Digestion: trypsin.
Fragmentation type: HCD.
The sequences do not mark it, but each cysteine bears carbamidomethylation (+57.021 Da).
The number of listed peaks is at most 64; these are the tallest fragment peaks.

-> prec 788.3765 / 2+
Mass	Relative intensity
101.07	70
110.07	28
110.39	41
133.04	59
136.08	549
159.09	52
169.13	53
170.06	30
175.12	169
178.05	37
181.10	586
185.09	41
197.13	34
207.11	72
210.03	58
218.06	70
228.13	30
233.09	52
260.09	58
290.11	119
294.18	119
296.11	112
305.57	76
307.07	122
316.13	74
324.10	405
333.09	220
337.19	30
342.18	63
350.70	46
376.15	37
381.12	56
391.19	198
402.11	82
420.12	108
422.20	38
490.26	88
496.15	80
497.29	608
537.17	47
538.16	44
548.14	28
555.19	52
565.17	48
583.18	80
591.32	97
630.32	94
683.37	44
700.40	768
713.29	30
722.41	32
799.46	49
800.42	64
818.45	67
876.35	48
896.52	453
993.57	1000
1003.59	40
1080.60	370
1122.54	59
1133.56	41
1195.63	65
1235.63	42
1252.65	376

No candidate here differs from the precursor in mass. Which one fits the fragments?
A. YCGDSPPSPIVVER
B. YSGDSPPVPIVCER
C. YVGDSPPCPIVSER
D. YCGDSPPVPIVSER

(D)
b and y ions with a match: 12 for A, 1 for B, 5 for C and 16 for D.

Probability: 99%
Interpreted peaks:
993.57,y9
700.40,y6
497.29,y9^2+
136.08,imm(Y)
896.52,y8
324.10,b2
1252.65,y12
1080.60,y10
333.09,int. CGD
391.19,y3
175.12,y1
294.18,int. PPV
296.11,a2
420.12,int. CGDS
490.26,y4
583.18,b5
496.15,b4
218.06,int. CG
1195.63,y11
133.04,imm(C(cam))
260.09,int. GDS
381.12,b3
169.13,int. PV-CO
555.19,a5
799.46,y7
565.17,b5-H2O
876.35,b8
683.37,y6-NH3
1235.63,y12-NH3
185.09,int. SP
197.13,int. PV